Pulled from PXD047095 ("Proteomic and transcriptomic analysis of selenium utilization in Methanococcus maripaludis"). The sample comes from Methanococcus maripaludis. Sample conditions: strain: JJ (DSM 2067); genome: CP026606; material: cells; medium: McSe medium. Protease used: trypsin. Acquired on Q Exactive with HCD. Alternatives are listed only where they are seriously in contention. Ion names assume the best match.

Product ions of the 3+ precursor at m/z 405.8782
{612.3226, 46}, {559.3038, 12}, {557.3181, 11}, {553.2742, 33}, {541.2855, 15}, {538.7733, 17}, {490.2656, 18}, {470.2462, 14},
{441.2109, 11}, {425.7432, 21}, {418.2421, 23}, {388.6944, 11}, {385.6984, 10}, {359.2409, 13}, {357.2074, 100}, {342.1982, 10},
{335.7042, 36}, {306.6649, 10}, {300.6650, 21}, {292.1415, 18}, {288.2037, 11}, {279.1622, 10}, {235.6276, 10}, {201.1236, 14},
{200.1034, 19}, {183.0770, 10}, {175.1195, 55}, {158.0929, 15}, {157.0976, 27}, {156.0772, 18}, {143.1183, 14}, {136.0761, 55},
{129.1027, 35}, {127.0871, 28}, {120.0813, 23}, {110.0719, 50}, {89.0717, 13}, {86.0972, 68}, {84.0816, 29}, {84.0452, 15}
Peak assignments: 86.0972 [imm L/I]; 175.1195 [y1]; 136.0761 [imm Y]; 110.0719 [imm H]; 612.3226 [y6]; 158.0929 [y1-NH3]; 541.2855 [y5]; 84.0452 [imm Q-NH3]; 470.2462 [y4]; 235.6276 [y4 2+]; 306.6649 [y6 2+]
Putative IDs:
1. YAGIAQAAHSAR, probability 45%
Neutral mass: 1214.613 Da